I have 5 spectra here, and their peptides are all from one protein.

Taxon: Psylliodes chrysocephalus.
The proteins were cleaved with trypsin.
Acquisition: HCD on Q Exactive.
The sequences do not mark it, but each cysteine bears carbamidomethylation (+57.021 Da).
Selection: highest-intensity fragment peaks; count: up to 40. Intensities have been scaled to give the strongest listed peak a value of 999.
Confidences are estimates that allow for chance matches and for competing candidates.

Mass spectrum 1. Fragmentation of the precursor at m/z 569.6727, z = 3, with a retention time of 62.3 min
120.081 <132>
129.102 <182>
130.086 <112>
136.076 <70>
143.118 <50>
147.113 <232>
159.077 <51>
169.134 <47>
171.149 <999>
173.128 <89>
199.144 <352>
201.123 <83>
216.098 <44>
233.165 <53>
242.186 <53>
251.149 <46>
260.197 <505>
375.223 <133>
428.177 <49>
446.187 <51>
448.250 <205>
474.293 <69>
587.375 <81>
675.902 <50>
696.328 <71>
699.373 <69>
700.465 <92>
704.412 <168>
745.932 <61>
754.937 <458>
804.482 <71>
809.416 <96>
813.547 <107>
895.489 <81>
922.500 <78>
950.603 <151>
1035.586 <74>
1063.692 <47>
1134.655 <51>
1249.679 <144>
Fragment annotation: y1-H2O = 129.102, y1-NH3 = 130.086, y1 = 147.113, int(TG) = 159.077, a2 = 171.149, int(VT-CO) = 173.128, b2 = 199.144, int(VT) = 201.123, int(TGG) = 216.098, y2-H2O = 242.186, int(LH) = 251.149, y2 = 260.197, y3 = 375.223, y4 = 474.293, y5 = 587.375, y12 2+ = 675.902, y6 = 700.465, y13 2+ = 704.412, y14-H2O 2+ = 745.932, y14 2+ = 754.937, y7 = 813.547, y8 = 950.603, y9 = 1063.692
Shortlist:
* VVTGGTELHLLLVDLK (prob. 99%)

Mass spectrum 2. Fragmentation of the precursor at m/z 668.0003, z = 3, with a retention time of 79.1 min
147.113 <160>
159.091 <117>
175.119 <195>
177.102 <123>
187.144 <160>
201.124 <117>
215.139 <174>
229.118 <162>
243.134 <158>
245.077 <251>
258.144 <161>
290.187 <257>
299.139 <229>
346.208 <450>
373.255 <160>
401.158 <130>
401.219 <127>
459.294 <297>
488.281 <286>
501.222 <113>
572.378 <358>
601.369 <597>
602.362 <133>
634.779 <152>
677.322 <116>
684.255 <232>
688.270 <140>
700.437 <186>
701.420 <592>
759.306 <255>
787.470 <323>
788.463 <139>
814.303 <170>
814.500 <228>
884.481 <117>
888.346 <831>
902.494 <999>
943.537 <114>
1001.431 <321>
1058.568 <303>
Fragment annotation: y1 = 147.113, y2-NH3 = 258.144, a2 = 299.139, y3 = 346.208, y4 = 459.294, y5 = 572.378, b6 = 684.255, y6 = 701.420, b7-NH3 = 814.303, y7 = 814.500, y8 = 943.537, y9 = 1058.568
Shortlist:
* YYGGNEFIDEIEILAQK (prob. 99%)

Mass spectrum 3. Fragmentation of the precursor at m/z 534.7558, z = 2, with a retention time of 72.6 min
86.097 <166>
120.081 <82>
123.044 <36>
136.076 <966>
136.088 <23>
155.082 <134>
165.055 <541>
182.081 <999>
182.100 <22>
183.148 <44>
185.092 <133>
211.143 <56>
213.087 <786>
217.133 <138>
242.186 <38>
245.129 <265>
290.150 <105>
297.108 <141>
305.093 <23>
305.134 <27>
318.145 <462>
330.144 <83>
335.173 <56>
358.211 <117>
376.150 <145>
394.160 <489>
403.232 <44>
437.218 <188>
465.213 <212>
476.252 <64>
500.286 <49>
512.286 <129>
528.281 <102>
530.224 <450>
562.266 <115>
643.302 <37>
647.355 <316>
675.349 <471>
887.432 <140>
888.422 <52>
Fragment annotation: immonium L/I = 86.097, immonium F = 120.081, immonium Y = 136.076, int(PG) = 155.082, y1 = 182.081, int(PL-CO) = 183.148, int(PD-CO) = 185.092, int(PL) = 211.143, int(PD) = 213.087, a2 = 217.133, b2 = 245.129, y2 = 297.108, int(PGY) = 318.145, b3 = 358.211, y3-H2O = 376.150, y3 = 394.160, b5 = 512.286, int(PLPGY) = 528.281, int(PGYPD) = 530.224, a6 = 647.355, b6 = 675.349, b8 = 887.432
Shortlist:
* FPLPGYPDY (prob. 99%)

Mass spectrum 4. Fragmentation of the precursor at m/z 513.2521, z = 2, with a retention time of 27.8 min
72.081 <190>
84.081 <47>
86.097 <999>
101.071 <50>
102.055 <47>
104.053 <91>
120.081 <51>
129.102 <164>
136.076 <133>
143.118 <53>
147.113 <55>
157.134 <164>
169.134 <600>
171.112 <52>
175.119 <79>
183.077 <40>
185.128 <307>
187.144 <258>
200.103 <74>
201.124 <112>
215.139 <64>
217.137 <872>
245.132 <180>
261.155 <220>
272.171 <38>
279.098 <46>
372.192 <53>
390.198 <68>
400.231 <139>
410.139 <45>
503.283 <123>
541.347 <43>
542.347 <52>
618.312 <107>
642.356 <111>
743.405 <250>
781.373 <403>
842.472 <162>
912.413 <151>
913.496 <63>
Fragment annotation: immonium K-NH3 = 84.081, immonium L/I = 86.097, immonium E = 102.055, immonium M = 104.053, y1-H2O = 129.102, immonium Y = 136.076, y1 = 147.113, a2 = 217.137, b2 = 245.132, y2 = 261.155, int(YD) = 279.098, y3-H2O = 372.192, y3 = 390.198, int(MYD) = 410.139, y4 = 503.283, y5 = 618.312, y6 = 781.373, y7 = 912.413
Shortlist:
* IMYDLENK (prob. 99%)

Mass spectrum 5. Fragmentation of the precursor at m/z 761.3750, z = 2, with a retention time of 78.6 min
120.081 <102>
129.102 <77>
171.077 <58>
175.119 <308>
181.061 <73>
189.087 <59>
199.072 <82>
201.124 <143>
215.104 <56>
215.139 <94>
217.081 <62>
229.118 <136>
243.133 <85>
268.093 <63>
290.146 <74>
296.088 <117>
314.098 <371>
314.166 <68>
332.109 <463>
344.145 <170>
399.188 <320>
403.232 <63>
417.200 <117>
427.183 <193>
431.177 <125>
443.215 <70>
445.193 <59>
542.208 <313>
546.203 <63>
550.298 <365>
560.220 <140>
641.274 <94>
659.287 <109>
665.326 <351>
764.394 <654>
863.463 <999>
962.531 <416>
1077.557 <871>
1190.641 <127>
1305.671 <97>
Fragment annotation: immonium F = 120.081, y1 = 175.119, a2 = 189.087, b2-H2O = 199.072, int(DI-CO) = 201.124, int(DV) = 215.104, b2 = 217.081, int(DI) = 229.118, y2 = 290.146, b3-H2O = 314.098, b3 = 332.109, int(DID) = 344.145, y3 = 403.232, a4 = 417.200, b4-H2O = 427.183, int(SDID) = 431.177, int(DIDV) = 443.215, b4 = 445.193, b5-H2O = 542.208, y4 = 550.298, b5 = 560.220, b6-H2O = 641.274, b6 = 659.287, y5 = 665.326, y6 = 764.394, y7 = 863.463, y8 = 962.531, y9 = 1077.557, y10 = 1190.641, y11 = 1305.671
Shortlist:
* ESDIDVVVDFIDR (prob. 99%)

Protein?
Serine hydroxymethyltransferase (PSYICH_LOCUS1901, A0A9P0CFD9).

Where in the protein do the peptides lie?
YYGGNEFIDEIEILAQK (102-118), IMYDLENK (303-310), VVTGGTELHLLLVDLK (368-383), ESDIDVVVDFIDR (434-446), FPLPGYPDY (493-501).

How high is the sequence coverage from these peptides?
Of 501 residues, they cover 63 (13%).